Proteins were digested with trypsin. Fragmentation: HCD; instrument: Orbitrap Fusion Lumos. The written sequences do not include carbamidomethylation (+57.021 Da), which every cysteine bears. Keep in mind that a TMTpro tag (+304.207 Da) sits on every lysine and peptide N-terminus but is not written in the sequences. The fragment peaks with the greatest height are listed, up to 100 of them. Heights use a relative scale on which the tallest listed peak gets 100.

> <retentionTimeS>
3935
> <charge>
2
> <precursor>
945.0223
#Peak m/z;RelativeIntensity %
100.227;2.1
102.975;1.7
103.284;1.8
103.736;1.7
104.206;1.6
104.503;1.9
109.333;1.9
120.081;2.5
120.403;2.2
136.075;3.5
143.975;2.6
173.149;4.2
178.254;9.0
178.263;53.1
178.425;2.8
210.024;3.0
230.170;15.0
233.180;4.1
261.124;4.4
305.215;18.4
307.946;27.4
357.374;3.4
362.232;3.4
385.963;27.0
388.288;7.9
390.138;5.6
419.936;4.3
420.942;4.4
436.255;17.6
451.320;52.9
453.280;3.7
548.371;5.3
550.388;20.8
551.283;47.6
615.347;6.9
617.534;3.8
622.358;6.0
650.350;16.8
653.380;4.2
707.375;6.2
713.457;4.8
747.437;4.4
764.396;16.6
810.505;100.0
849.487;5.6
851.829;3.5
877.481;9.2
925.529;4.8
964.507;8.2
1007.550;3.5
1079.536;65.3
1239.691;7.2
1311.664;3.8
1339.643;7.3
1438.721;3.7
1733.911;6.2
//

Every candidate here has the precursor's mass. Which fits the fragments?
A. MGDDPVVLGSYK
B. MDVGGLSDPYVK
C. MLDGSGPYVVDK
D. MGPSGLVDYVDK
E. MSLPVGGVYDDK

B
Match counts for b and y ions: 3 for A, 16 for B, 3 for C, 4 for D and 3 for E.

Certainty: near certain, 99%
Annotated peaks: [(136.075, "imm(Y)"), (261.124, "PY internal"), (305.215, "whole tag"), (436.255, "b1"), (451.320, "y1"), (550.388, "y2"), (551.283, "b2"), (622.358, "a3"), (650.350, "b3"), (707.375, "b4"), (713.457, "y3"), (764.396, "b5"), (810.505, "y4"), (849.487, "a6"), (877.481, "b6"), (925.529, "y5"), (964.507, "b7"), (1079.536, "b8"), (1239.691, "y9"), (1311.664, "a10"), (1339.643, "b10"), (1438.721, "b11")]